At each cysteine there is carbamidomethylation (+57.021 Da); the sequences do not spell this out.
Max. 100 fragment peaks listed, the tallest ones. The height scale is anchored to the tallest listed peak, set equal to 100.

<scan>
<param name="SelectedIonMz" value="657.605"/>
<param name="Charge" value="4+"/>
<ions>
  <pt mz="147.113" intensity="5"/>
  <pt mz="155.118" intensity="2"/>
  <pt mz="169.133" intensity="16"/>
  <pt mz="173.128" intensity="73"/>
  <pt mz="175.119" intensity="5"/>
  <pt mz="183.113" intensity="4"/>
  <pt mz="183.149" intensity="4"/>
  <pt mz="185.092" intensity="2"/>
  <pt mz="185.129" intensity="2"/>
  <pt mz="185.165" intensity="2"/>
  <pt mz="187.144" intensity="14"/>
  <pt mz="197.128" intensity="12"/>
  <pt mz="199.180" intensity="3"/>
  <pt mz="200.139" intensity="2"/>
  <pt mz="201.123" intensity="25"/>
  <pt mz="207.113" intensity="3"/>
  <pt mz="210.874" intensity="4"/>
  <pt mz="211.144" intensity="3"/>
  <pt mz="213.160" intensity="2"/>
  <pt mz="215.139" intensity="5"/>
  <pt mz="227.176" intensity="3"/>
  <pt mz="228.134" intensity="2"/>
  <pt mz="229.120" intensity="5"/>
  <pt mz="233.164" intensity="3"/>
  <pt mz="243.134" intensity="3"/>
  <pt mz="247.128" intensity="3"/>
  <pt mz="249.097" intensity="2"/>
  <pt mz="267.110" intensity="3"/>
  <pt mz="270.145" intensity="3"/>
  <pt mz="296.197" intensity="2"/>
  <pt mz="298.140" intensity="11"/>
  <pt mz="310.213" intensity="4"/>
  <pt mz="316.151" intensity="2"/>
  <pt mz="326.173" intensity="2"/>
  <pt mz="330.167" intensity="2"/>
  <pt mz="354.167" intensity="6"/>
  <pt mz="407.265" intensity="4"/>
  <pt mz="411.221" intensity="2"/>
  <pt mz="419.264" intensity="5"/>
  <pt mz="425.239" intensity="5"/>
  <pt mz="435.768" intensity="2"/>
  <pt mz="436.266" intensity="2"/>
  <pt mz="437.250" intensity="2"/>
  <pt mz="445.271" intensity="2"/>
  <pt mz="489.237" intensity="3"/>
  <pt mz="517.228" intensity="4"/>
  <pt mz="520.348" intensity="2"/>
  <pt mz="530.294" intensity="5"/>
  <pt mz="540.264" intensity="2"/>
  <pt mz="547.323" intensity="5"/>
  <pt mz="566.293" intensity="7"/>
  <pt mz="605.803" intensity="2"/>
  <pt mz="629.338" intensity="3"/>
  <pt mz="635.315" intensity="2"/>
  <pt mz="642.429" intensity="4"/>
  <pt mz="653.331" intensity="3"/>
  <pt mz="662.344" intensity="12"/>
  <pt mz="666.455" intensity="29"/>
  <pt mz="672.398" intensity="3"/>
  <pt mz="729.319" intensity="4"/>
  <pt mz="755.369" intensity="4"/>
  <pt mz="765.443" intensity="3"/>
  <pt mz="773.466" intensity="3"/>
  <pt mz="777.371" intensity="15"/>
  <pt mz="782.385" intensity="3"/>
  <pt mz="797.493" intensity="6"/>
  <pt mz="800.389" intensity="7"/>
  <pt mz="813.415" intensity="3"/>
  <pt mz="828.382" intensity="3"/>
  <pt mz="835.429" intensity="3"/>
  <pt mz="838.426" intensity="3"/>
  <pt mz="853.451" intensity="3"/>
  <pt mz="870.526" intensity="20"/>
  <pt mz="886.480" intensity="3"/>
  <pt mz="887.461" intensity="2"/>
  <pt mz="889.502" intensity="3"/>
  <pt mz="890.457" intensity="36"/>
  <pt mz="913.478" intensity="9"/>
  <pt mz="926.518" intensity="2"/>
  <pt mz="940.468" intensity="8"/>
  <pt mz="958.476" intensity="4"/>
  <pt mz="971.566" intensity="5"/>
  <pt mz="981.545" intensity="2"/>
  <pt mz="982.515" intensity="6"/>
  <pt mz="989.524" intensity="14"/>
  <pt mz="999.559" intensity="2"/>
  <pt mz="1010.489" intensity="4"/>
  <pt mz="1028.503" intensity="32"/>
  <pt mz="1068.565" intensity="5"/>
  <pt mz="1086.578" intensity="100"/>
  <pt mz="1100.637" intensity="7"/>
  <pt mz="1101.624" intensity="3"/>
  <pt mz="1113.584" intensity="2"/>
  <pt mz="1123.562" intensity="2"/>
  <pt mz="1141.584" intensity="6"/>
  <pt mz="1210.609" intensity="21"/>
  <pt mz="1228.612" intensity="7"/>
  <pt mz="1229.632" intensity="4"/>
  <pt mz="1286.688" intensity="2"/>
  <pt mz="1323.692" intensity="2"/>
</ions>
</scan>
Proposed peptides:
#1 TVSLVHESFLDLSLPVLDDQSGKK 99%
Modifications: none | Intensity explained: 59% | Bonds covered: 13 of 23 | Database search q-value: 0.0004 | Protein's organism: Cricetulus griseus
What each peak is:
147.113,y1
419.264,y4
547.323,y5
183.113,y5 3+
662.344,y6
777.371,y7
890.457,y8
989.524,y9
1086.578,y10
1286.688,y12
201.123,b2
853.451,b8
1113.584,b10
1228.612,b11
530.294,y5-NH3
1068.565,y10-H2O
270.145,b3-H2O
835.429,b8-H2O
982.515,b9-H2O
1210.609,b11-H2O
605.803,b11-H2O 2+
1323.692,b12-H2O
173.128,a2
169.133,internal-PV-CO
183.149,internal-LP-CO
185.165,internal-LV-CO
197.128,internal-PV
211.144,internal-LP
213.160,internal-LV
229.120,internal-LD
249.097,internal-HE-H2O
267.110,internal-HE
298.140,internal-DLS-H2O
310.213,internal-LPV
316.151,internal-DLS
425.239,internal-PVLD
437.250,internal-SLVH
540.264,internal-PVLDD

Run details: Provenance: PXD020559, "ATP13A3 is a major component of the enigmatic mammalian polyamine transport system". Species sampled: Cricetulus griseus. Experimental condition: strain: CHO cells; material: cells; extract: membrane fraction. Enzyme used for proteolysis: trypsin. The measurements were made on Q Exactive HF. Fragments with a clear isotope pattern were recalculated as singly charged ions.